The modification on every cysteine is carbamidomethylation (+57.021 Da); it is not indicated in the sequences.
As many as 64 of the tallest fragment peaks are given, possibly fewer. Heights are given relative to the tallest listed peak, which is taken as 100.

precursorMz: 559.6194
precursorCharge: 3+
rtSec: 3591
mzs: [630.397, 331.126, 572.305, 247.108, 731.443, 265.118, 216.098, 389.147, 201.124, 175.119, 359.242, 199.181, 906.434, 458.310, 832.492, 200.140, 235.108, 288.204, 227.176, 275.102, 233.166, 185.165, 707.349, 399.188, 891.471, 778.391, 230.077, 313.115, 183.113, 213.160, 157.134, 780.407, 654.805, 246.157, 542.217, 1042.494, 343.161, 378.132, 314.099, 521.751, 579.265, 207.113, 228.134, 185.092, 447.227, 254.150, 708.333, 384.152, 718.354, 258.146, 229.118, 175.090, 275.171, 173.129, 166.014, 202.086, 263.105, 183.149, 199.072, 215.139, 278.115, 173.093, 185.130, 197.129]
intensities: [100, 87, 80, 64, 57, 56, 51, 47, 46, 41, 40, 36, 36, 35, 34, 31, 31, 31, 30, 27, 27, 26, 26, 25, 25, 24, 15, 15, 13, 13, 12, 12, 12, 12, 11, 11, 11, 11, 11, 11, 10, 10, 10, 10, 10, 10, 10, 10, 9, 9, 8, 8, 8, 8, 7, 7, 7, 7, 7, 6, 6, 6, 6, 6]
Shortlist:
1. TNDIAGDGTTTATVLAR | high, 99%
Modifications: none
Formula: C68H117N21O28
Mass error: -0.8 ppm
Intensity explained: 35%
Backbone bonds with an ion: 9 of 16
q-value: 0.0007
Order not fixed by the main ion series: T1-N2, I4-T9, A12-T13
Annotated peaks: y(6) = 630.40; b(3) = 331.13; y(7) = 731.44; b(2) = 216.10; y(1) = 175.12; y(3) = 359.24; y(4) = 458.31; y(8) = 832.49; GDG internal = 230.08; b(3)-H2O = 313.12; y(2) = 246.16; NDI internal = 343.16; b(3)-NH3 = 314.10; b(2)-NH3 = 199.07

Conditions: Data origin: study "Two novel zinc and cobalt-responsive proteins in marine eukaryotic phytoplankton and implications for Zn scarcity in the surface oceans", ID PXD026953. Conditions of this sample: organism: Thalassiosira pseudonana; strain: CCMP1335; material: whole cells; treatment: cobalt added (no zinc); time: log phase; medium: EDTA-buffered trace metal seawater medium. Digestion was done with trypsin. Data acquired on Q Exactive.